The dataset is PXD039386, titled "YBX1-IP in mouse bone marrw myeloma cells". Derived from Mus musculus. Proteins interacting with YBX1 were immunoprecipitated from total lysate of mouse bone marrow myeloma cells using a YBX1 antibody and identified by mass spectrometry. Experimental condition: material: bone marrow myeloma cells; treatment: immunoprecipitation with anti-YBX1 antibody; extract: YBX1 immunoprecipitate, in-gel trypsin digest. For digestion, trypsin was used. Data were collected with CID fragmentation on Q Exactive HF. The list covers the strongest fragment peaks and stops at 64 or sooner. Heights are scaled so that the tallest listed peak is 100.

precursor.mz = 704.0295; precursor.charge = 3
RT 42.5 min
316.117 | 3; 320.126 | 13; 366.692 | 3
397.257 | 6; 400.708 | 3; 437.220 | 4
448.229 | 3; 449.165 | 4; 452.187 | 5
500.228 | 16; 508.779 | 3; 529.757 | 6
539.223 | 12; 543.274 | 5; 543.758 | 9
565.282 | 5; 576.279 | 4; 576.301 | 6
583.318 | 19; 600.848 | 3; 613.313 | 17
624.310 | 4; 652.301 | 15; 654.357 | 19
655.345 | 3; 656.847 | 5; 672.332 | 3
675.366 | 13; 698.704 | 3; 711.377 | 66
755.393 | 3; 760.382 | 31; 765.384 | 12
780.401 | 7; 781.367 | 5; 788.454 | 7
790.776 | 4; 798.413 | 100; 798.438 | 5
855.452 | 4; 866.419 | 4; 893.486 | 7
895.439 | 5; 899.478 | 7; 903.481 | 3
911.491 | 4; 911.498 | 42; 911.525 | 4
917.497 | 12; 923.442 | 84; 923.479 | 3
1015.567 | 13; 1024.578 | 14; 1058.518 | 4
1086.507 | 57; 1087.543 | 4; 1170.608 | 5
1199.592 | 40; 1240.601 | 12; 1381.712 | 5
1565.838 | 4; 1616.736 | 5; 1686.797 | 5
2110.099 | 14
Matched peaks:
760.382 y6
923.442 y7 +Y
1086.507 y8 +Y
543.758 y8^2
1199.592 y9 +L
755.393 b6
911.491 b7 +R
1024.578 b8 +L
893.486 b7-18
1170.608 b9-17
Shortlist: {"C(cam)VEPRLRLYYDILEDR": "highly likely, 90%"}
Mods: carbamidomethylation on C1 | Elemental formula: C93H148N26O28S | Monoisotopic mass: 2109.0677 Da | Precursor mass error: -0.5 ppm | Share of listed intensity explained: 31% | Cleavages seen: 5 of 15 | From protein: SHC SH2 domain-binding protein 1 (Shcbp1, Q9Z179) | Protein positions: 223-238 | Taxon: Mus musculus | Precursor neutral mass: 2109.067 Da | Stretches of unproven order: C1-L6, D11-R16